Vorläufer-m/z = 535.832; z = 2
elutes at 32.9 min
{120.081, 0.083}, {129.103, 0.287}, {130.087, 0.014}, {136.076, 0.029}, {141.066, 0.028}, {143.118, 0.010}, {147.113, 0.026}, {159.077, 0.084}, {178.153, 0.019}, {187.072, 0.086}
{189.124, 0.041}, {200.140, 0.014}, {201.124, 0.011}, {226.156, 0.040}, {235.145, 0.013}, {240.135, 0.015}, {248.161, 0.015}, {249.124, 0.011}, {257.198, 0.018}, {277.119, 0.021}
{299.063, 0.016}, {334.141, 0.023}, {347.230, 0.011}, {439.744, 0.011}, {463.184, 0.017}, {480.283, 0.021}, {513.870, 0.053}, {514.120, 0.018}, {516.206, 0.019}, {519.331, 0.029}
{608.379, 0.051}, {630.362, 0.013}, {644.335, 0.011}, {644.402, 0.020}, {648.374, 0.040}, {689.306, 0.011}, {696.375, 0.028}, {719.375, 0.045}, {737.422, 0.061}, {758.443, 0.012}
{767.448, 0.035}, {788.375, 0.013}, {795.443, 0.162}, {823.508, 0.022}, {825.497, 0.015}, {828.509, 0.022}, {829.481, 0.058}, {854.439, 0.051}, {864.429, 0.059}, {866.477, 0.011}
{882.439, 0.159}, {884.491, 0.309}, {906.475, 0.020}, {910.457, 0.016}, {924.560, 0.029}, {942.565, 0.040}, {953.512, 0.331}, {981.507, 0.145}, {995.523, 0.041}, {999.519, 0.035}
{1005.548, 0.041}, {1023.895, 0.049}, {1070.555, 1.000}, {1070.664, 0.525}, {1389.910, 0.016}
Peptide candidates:
* KLANPSIVTK - probable, 90%
Formula: C48H87N13O14; Intensity explained: 23%; Bonds covered: 7 of 9; Precursor neutral mass: 1069.649 Da; Residues the ladder does not order: P5-I7
Assigned peaks: y1-H2O (129.103); y1-NH3 (130.087); y1 (147.113); y2 (248.161); y3 (347.230); y6 (644.402); y7 (758.443); b8 (823.508); y8 (829.481); b9 (924.560); y9 (942.565); parent (1070.664)
Probably mixed in: GEFEKKYVA, 2+, precursor 535.78. Ions: b2 (187.072); y2 (189.124); b3 (334.141); b4 (463.184); y4 (480.283); y5 (608.379); b6 (719.375); y6 (737.422); b7 (882.439); y7 (884.491); b8 (981.507)

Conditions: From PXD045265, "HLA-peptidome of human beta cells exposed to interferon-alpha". The sample derives from Homo sapiens. Sample details: strain: ECN90 beta-cell line; material: pancreatic beta cells; treatment: interferon-alpha; fraction: even HPLC fractions pool. A protease was not used on the sample before the peptides were measured. These spectra were measured on Q Exactive HF.